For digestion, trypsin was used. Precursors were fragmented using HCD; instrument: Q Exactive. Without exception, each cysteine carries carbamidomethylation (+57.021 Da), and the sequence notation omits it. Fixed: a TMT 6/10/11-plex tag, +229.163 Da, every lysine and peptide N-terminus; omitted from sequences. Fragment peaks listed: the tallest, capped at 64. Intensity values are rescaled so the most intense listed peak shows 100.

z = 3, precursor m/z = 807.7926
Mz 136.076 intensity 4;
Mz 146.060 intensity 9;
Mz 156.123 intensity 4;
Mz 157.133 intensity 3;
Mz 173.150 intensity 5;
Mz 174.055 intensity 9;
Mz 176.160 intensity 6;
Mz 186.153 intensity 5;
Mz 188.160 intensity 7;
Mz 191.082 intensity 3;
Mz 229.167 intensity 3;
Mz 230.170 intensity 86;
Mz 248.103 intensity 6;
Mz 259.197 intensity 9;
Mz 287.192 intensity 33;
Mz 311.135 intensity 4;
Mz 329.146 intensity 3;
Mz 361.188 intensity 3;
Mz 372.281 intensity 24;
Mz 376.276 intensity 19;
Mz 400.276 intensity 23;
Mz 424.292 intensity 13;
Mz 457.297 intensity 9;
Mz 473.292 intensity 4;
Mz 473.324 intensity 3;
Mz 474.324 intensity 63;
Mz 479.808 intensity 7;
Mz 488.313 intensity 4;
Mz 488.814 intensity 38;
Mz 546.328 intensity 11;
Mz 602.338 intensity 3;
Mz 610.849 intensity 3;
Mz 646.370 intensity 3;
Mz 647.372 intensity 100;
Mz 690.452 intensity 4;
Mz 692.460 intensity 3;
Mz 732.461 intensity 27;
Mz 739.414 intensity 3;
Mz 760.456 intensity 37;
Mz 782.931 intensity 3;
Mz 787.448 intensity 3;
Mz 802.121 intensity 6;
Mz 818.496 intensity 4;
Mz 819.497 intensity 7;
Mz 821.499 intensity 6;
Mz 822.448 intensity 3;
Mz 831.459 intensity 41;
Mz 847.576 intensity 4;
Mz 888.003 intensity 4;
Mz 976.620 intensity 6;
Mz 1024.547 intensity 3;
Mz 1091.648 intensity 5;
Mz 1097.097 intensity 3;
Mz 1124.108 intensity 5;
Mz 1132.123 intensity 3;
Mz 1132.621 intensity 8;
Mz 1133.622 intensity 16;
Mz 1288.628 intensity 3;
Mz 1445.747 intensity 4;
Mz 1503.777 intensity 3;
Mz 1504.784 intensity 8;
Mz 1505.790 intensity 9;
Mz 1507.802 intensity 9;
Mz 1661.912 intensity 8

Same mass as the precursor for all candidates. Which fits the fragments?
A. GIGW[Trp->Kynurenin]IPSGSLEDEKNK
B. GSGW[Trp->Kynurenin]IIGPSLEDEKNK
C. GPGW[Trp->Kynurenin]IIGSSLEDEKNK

Answer: A
b and y ions matched to peaks: 19 for A, 10 for B and 11 for C.

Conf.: fairly confident
Annotated peaks:
ion	m/z
cleaved tag	230.170
GW[Trp->Kynurenin] internal	248.103
a1	259.197
b1	287.192
PSGS internal	329.146
IGW[Trp->Kynurenin] internal	361.188
a2	372.281
y1	376.276
b2	400.276
y3(2+)	424.292
b3	457.297
y2-NH3	473.292
y4-H2O(2+)	479.808
y4(2+)	488.814
y5(2+)	546.328
y6-NH3(2+)	602.338
y6(2+)	610.849
b4	647.372
a5	732.461
y9(2+)	739.414
b5	760.456
y10(2+)	782.931
p-NH3(3+)	802.121
y11-H2O(2+)	822.448
y11(2+)	831.459
y3	847.576
y12(2+)	888.003
y4	976.620
y5	1091.648
b12	1445.747
y11	1661.912